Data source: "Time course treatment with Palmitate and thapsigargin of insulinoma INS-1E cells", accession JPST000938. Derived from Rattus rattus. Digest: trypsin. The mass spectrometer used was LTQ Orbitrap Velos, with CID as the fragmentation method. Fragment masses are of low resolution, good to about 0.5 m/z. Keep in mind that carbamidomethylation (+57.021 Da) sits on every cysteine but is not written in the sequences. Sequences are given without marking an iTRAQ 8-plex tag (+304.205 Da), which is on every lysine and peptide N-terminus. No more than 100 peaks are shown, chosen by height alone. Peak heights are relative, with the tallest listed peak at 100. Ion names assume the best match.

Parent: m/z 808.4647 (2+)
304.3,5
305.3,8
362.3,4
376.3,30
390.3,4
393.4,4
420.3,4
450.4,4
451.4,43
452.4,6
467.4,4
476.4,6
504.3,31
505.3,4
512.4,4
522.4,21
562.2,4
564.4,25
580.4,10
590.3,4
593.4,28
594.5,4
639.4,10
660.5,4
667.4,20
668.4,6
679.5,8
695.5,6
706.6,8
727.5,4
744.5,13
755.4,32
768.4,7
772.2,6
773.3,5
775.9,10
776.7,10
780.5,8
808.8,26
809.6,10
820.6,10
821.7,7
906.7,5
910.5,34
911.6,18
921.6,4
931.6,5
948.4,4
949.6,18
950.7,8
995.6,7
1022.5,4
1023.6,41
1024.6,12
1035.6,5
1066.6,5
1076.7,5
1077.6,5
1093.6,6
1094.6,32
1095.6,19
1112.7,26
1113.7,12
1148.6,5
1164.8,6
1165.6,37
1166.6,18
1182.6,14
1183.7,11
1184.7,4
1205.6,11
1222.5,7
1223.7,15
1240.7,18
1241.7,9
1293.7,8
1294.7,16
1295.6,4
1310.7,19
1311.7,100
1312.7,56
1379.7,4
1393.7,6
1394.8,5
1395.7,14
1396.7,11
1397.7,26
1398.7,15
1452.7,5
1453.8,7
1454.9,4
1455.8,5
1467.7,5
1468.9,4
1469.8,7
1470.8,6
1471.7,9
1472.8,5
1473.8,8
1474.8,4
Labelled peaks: y1 = 451.4, y2 = 522.4, y3 = 593.4, y4 = 706.6, y5 = 820.6, y6 = 949.6, y7 = 1112.7, y8 = 1240.7, b1 = 376.3, b2 = 504.3, b3 = 667.4, b5 = 910.5, b6 = 1023.6, b7 = 1094.6, b8 = 1165.6, y6-H2O = 931.6, y8-NH3 = 1223.7, b7-H2O = 1076.7, b7-NH3 = 1077.6, b8-NH3 = 1148.6, a2 = 476.4, a3 = 639.4, a4 = 768.4, a6 = 995.6, a7 = 1066.6, y1 isotope = 452.4, y3 isotope = 594.5, b3 isotope = 668.4, b5 isotope = 911.6, y6 isotope = 950.7, b6 isotope = 1024.6, b7 isotope = 1095.6, y7 isotope = 1113.7, b8 isotope = 1166.6, y8 isotope = 1241.7
Ranked matches:
1) AQYENIAAK (prob. 0.99)
PTMs: only the fixed ones
Elemental formula: C58[13C]14H118N18[15N]2O21
Monoisotopic mass: 1614.9191 Da
Mass error: -2.6 ppm
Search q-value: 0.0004